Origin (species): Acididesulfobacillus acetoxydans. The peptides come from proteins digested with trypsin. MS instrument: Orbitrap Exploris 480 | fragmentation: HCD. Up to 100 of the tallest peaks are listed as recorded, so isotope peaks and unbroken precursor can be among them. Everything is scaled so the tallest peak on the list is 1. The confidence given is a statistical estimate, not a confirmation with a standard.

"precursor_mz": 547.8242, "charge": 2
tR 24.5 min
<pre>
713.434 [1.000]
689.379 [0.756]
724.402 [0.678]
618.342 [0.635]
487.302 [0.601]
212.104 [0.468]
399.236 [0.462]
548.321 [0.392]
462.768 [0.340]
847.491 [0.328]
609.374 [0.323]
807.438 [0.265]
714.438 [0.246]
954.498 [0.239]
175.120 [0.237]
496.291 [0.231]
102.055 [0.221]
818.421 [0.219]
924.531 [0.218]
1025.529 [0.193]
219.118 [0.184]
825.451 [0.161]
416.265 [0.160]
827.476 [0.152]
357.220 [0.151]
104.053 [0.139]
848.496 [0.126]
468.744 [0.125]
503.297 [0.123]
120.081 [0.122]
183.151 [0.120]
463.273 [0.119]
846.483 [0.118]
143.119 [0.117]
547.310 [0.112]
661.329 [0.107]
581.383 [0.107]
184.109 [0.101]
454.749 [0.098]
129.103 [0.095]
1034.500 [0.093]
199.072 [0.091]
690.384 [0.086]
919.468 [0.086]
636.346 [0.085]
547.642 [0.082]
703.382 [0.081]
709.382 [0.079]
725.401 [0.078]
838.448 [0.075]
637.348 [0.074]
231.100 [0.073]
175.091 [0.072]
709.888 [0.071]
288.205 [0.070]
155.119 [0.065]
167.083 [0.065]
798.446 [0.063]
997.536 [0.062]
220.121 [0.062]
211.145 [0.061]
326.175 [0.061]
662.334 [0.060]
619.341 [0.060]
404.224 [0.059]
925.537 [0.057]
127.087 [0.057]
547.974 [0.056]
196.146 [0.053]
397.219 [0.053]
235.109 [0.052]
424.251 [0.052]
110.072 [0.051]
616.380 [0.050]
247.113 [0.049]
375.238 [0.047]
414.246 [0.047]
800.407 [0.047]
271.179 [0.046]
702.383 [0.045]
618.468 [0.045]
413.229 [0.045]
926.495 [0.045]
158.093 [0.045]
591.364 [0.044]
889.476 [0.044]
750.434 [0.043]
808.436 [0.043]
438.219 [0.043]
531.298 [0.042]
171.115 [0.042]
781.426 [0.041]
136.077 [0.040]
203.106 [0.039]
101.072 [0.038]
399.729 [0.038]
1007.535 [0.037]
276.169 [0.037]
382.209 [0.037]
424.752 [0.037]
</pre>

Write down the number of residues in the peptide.
The peptide is 10 residues long.

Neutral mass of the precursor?
In daltons, 1093.634, from (m/z − 1.00728) × 2.

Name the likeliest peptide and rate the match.
GLPNPLQVTR (prob. 0.99)

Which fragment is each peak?
713.43 is y6, 462.77 is y8^2, 714.44 is y6 isotope, 175.12 is y1, 924.53 is y8, 827.48 is y7, 357.22 is y6^2, 503.30 is y4, 463.27 is y8^2 isotope, 143.12 is a2, 703.38 is b7-NH3, 925.54 is y8 isotope, 616.38 is y5, 375.24 is y3, 414.25 is y7^2, 158.09 is y1-NH3, 171.12 is b2, 101.07 is Q immonium, 276.17 is y2, 382.21 is b4
Probably co-isolated: RIEPLDTEAMAQIR (3+), giving 288.21 is y2, 399.24 is b3, 416.27 is y3, 487.30 is y4, 496.29 is b4, 609.37 is b5, 618.34 is y5, 689.38 is y6, 724.40 is b6, 818.42 is y7, 825.45 is b7, 919.47 is y8, 954.50 is b8, 1025.53 is b9, 1034.50 is y9